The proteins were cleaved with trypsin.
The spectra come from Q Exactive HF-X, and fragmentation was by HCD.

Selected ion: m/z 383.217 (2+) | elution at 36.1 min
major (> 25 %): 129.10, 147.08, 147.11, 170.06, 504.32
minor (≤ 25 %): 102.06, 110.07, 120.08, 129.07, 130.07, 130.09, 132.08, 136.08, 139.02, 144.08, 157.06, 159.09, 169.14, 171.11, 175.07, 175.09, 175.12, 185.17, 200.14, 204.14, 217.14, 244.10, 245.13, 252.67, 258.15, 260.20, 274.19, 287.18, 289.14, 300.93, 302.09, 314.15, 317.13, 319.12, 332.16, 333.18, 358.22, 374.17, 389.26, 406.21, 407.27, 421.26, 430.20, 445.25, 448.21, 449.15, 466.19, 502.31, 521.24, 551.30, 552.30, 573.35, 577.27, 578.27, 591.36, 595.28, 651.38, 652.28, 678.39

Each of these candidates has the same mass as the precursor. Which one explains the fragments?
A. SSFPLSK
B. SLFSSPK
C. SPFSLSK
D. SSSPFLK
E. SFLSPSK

SSSPFLK, labeled D.

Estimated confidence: very high
Fragment annotation: y1-H2O at 129.10, y1 at 147.11, a2 at 147.08, y4 at 504.32, y5 at 591.36, y1-NH3 at 130.09, immonium F at 120.08, b2 at 175.07, y2 at 260.20, b2-H2O at 157.06, int SPF at 332.16, y6 at 678.39, y5-H2O++ at 287.18, y3 at 407.27, y4++ at 252.67, b3-H2O at 244.10, int PFL at 358.22, int SPF-H2O at 314.15, y5-H2O at 573.35, int SPFL at 445.25, y3-H2O at 389.26